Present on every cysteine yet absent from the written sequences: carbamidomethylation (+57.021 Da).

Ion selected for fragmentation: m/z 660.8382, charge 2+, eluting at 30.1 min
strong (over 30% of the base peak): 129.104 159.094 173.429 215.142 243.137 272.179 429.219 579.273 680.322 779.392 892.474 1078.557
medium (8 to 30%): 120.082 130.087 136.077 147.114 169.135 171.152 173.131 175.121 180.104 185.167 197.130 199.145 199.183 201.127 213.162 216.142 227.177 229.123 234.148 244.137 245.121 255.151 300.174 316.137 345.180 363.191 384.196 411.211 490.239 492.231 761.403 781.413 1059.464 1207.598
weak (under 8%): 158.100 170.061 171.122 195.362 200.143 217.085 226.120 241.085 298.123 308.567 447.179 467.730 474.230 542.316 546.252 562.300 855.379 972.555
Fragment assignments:
147.114  y1+ +K
234.148  y2+ +S
363.191  y3+ +E
492.231  y4+ +E
579.273  y5+ +S
680.322  y6+ +T
779.392  y7+ +V
892.474  y8+ +L
1078.557  y9+ +W
1207.598  y10+ +E
243.137  b2+ +IE
429.219  b3+ +W
129.104  y1-H2O+
130.087  y1-NH3+
345.180  y3-H2O+
474.230  y4-H2O+
411.211  b3-H2O+
215.142  a2+
173.131  internal VT-CO
185.167  internal LV-CO
201.127  internal VT
213.162  internal LV
217.085  internal SE
272.179  internal WL-CO
300.174  internal WL
447.179  internal TSEE
159.094  imm. W
Match: IEWLVTSEESK
P(correct): 99%
Elemental formula: C59H93N13O21 | Precursor mass error: +0.7 ppm | Bonds covered: 10 of 10 | Measured neutral mass: 1319.662 Da | Order not shown by the fragments: none

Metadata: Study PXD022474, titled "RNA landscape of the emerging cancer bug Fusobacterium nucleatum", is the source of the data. The specimen is from Fusobacterium nucleatum subsp. nucleatum ATCC 23726. Digested with trypsin. MS2 spectra: HCD, acquired on Orbitrap Fusion.